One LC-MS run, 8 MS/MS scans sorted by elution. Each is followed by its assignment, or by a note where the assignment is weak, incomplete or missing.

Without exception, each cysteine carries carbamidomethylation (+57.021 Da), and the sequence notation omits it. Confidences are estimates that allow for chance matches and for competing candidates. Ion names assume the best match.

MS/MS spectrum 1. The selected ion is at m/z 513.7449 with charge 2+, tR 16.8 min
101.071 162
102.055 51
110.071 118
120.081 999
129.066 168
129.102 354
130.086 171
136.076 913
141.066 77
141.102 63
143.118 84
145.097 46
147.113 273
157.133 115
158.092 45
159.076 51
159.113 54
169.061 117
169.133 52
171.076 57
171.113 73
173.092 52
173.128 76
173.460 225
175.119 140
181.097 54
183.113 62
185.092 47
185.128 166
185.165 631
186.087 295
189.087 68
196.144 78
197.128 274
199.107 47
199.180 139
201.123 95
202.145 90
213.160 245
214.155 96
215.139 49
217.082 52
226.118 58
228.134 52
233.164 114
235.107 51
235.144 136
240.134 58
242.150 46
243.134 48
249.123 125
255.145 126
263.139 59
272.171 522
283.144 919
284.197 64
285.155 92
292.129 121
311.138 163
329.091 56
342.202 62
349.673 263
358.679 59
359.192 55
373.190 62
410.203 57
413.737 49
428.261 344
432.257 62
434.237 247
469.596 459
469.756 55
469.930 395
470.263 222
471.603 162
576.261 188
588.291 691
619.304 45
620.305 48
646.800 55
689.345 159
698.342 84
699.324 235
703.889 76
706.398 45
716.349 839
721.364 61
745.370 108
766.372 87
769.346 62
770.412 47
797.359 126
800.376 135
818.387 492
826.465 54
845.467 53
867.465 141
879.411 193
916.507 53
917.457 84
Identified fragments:
y1	175.12
y2	272.17
y4	428.26
y5	588.29
y6	716.35
y6^2	358.68
y7	879.41
b2	311.14
y1-NH3	158.09
y2-NH3	255.15
y6-NH3	699.32
a2	283.14
Q immonium	101.07
F immonium	120.08
Y immonium	136.08
Assignment: FYQCGVPR, probability 99%
Molecular formula: C46H67N13O12S; Mass error: -0.0 ppm; Intensity explained: 38%; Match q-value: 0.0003

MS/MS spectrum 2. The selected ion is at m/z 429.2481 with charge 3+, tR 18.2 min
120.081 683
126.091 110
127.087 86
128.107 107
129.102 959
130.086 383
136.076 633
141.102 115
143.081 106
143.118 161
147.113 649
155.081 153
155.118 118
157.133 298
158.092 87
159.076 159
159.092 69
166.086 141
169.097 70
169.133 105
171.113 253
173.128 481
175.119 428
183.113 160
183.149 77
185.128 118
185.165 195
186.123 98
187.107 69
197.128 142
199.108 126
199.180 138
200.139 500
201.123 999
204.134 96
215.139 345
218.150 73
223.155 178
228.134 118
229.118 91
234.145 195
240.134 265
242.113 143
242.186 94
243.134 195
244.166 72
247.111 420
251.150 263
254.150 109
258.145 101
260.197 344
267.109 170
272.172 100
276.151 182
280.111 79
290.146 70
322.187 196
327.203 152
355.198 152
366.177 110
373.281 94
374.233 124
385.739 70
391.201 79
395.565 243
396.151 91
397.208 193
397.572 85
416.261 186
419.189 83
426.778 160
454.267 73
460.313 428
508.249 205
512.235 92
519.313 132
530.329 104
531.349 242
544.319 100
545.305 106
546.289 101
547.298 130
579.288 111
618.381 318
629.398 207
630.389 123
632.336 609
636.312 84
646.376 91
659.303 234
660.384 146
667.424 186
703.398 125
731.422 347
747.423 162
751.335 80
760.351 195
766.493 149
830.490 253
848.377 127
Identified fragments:
y1	147.11
y3	391.20
y4	547.30
y5	660.38
y6	731.42
y7	830.49
y10^2	544.32
y11^3	395.57
b2	199.11
y1-H2O	129.10
y1-NH3	130.09
y3-CH4SO	327.20
y6-CH4SO	667.42
y7-CH4SO	766.49
a2	171.11
a3	228.13
Assignment: TPGSIVAIRPM[Oxidation]K, probability 90%
Molecular formula: C56H100N16O16S; Mass error: +0.1 ppm; Intensity explained: 21%; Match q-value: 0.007

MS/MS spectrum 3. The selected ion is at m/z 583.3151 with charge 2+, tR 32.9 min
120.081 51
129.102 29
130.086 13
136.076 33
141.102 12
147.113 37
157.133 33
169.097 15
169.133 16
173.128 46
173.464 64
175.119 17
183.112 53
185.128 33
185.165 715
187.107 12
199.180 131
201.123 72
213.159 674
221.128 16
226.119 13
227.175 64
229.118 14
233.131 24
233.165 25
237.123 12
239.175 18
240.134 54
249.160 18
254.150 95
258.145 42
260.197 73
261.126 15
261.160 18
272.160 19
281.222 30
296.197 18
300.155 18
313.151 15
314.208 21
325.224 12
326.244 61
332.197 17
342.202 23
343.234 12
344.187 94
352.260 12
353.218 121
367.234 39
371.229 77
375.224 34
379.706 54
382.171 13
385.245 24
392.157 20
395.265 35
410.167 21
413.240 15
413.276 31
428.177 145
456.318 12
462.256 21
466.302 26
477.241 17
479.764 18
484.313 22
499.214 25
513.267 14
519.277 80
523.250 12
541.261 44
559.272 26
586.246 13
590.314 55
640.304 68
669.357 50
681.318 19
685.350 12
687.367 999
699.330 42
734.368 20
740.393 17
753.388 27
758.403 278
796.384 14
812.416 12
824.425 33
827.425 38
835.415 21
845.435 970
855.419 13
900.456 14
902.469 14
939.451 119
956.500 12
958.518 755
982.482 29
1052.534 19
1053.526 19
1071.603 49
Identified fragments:
y1	175.12
y4	477.24
y5	640.30
y6	753.39
y7	824.43
y8	939.45
y9	1052.53
b2	227.18
b3	342.20
b4	413.24
a2	199.18
a3	314.21
a4	385.25
Y immonium	136.08
Assignment: ILDAIYQSSR, probability 90%
Molecular formula: C51H84N14O17; Mass error: +1.5 ppm; Intensity explained: 8%; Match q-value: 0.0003
Likely co-fragmented peptide: LAFTDINGTSK, charge 2, m/z 583.81; its peaks: y1 147.11, b2 185.13, b3 332.20, y7 734.37, y8 835.42, y9 982.48, y10 1053.53

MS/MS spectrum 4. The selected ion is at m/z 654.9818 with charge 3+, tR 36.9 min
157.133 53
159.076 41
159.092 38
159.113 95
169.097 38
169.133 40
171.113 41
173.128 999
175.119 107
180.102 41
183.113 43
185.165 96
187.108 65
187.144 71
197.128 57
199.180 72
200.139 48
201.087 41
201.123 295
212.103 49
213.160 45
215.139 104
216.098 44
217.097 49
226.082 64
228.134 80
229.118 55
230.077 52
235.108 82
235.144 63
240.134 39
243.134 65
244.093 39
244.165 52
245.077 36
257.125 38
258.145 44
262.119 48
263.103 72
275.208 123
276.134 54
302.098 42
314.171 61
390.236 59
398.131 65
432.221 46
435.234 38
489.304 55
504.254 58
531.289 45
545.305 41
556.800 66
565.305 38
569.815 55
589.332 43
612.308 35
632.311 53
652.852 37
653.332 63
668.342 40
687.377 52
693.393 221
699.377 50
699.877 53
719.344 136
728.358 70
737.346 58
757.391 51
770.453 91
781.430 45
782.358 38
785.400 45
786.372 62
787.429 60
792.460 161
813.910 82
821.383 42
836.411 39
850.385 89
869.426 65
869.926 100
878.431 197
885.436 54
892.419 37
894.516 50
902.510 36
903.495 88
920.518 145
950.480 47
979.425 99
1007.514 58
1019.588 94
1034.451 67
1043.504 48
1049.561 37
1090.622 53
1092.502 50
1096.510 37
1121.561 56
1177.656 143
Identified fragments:
y1	175.12
y4	504.25
y5	632.31
y6	719.34
y7	850.39
y8	979.43
y9	1092.50
b3	257.13
b8	612.31
Assignment: AANAGGVATSALEMSQNSQR, probability 90%
Molecular formula: C77H131N27O31S; Mass error: +0.5 ppm; Intensity explained: 9%; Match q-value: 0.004

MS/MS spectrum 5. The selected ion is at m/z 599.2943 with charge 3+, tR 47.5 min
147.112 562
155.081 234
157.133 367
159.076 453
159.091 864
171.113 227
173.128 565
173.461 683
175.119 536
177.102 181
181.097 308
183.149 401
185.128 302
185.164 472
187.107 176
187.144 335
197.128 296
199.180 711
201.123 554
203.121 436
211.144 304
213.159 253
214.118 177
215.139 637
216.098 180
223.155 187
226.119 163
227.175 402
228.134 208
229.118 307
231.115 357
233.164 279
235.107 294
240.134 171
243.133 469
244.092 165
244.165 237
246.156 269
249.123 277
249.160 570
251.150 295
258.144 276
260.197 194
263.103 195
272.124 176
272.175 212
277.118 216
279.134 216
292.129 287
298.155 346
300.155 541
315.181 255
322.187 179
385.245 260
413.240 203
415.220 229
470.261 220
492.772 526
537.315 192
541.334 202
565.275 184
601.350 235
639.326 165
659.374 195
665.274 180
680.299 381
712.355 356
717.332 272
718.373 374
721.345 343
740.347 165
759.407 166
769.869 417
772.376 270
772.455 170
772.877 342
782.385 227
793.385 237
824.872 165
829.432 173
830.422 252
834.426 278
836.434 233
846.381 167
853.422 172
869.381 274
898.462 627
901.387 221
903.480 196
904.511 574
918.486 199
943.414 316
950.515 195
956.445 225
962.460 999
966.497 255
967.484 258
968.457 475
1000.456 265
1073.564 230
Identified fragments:
y1	175.12
y2	246.16
y6	718.37
y8	962.46
y11^2	712.36
y12^2	769.87
b2	159.08
b3	258.14
y8-CH4SO	898.46
b3-H2O	240.13
W immonium	159.09
Assignment: TGVDFWKPM[Oxidation]TIEEAR, probability 99%
Molecular formula: C80H122N20O25S; Mass error: -0.0 ppm; Intensity explained: 17%; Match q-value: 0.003

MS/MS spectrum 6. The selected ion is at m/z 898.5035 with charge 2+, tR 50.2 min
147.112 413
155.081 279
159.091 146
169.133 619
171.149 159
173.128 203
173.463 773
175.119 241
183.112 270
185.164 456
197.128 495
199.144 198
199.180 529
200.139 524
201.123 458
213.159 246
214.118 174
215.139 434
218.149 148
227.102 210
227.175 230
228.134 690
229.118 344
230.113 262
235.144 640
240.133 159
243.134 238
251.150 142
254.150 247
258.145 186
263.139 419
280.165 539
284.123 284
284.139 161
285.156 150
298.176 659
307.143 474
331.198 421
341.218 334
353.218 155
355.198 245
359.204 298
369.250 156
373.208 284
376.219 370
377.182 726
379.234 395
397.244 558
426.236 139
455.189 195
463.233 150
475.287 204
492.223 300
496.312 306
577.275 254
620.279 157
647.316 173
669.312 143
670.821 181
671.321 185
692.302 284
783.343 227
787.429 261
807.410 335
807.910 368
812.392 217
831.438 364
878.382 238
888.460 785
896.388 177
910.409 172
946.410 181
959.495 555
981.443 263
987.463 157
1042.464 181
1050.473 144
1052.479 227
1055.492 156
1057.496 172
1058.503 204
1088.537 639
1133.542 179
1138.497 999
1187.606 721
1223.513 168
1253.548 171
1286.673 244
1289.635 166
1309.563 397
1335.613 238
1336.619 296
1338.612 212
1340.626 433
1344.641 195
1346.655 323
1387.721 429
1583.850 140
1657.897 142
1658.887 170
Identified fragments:
y1	147.11
y3	376.22
y4	475.29
y7	831.44
y8	888.46
y9	959.50
y10	1088.54
y11	1187.61
y12	1286.67
y13	1387.72
y15	1583.85
b2	213.16
y2-NH3	258.15
a2	185.16
Assignment: VIPVTVVEAGPCVVTQK, probability 99%
Molecular formula: C80H138N20O24S; Mass error: +0.6 ppm; Intensity explained: 19%; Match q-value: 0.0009

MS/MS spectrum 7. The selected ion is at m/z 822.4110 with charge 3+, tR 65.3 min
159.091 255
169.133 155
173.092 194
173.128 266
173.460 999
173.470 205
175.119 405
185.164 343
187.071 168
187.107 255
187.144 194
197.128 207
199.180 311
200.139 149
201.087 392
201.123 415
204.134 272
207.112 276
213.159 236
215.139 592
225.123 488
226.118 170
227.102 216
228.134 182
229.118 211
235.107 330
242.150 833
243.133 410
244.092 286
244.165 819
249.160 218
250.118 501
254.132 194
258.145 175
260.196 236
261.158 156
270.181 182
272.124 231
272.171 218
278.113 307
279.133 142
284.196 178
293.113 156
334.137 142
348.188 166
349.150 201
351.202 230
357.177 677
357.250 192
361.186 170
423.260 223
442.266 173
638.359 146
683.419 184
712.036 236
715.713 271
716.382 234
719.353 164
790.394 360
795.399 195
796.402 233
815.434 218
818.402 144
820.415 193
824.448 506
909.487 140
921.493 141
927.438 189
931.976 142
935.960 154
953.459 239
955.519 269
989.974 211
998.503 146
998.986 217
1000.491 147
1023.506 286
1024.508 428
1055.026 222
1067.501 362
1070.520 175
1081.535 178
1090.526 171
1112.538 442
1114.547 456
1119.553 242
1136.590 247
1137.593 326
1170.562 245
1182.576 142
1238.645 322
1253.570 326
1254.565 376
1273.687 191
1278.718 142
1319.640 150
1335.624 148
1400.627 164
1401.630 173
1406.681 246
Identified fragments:
y2	260.20
y3	423.26
y9	1081.54
y10	1182.58
y11	1319.64
y12	1406.68
y18^2	1055.03
y19^2	1112.54
b2	242.15
b3	357.18
y17-NH3^2	989.97
b2-NH3	225.12
b13-H2O^2	719.35
Assignment: IQDIQNYALSHTADETLEYIK, probability 90%
Molecular formula: C109H169N27O38; Mass error: -0.4 ppm; Intensity explained: 16%; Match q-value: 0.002

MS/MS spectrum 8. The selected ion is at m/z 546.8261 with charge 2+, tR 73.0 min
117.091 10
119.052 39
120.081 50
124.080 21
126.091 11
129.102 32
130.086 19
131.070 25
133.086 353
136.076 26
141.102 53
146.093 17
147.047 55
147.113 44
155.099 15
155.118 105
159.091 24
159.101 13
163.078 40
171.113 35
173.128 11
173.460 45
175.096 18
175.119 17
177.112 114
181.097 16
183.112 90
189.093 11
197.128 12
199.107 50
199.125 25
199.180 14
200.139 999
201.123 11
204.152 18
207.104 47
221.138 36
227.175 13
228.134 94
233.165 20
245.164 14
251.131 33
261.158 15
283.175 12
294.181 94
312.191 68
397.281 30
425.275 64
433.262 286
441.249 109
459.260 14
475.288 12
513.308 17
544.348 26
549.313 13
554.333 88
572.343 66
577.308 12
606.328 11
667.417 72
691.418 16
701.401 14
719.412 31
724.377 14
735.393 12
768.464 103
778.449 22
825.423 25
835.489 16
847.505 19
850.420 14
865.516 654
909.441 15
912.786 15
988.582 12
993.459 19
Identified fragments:
y1	147.11
y2	294.18
y3	441.25
y4	554.33
y5	667.42
y6	768.46
y7	865.52
y7^2	433.26
b2	228.13
y1-H2O	129.10
y1-NH3	130.09
y7-H2O	847.51
a2	200.14
int(PT-CO)	171.11
int(PT-H2O)	181.10
int(PT)	199.11
int(LL-CO)	199.18
int(LL)	227.18
int(LF-CO)	233.17
int(LF)	261.16
int(IPT)	312.19
int(IPTL)	425.28
int(TLLF)	475.29
int(PTLLF)	572.34
int(PTLLFF)	719.41
F immonium	120.08
Assignment: NIPTLLFFK, probability 35%; NIPTIIFFK, probability 30%; NIPTILFFK, probability 30%
Leucine and isoleucine cannot be told apart here.

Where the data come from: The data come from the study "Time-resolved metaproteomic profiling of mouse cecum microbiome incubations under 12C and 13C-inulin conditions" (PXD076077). Protein digestion was performed with trypsin. MS2 spectra: HCD, acquired on Orbitrap Fusion.